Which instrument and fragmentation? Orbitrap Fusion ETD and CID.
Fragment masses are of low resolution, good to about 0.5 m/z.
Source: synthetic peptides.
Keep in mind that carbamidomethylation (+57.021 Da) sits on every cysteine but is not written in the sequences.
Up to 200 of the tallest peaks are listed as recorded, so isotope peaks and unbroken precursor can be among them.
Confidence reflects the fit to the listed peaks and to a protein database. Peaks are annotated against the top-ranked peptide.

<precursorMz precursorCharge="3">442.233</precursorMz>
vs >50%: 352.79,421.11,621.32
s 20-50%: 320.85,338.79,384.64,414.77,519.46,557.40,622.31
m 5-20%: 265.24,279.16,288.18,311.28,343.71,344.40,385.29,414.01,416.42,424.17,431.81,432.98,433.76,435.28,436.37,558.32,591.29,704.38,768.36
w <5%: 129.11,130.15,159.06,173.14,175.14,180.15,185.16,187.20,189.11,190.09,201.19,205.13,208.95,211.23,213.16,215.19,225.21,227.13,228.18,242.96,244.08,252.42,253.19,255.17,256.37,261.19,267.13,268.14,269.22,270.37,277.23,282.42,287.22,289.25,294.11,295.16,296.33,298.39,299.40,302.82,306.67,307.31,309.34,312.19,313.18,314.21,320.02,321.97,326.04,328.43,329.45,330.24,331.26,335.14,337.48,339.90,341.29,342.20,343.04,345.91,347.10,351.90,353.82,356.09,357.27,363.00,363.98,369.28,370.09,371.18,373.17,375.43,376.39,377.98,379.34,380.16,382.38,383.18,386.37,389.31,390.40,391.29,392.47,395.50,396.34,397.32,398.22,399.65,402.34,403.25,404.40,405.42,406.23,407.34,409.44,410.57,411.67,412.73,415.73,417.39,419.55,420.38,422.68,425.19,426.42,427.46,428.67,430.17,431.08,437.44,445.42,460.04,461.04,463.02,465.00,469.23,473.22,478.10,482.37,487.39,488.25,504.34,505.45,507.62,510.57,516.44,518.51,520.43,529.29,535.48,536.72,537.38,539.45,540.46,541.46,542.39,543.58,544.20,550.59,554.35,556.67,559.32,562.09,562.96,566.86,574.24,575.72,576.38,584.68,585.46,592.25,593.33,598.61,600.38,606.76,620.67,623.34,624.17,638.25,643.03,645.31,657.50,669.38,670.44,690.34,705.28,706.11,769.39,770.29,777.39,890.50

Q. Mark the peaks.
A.
175.14: y1
288.18: y2
435.28: y3
621.32: y4
311.28: y4++
768.36: y5
384.64: y5++
541.46: y8++
331.26: b3
557.40: b5
279.16: b5++
704.38: b6
352.79: b6++
519.46: b8++
343.71: b6-H2O++
159.06: immonium W
558.32: b5 isotope
622.31: y4 isotope
705.28: b6 isotope
769.39: y5 isotope

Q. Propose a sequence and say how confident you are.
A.
1. SRSLLM[Oxidation]WM[Oxidation]LR [secure]

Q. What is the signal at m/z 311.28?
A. Identity of m/z 311.28: y4++ - the last 4 residues (WMLR), charge 2+.

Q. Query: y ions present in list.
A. y1, y2, y3, y4, y5 and y8.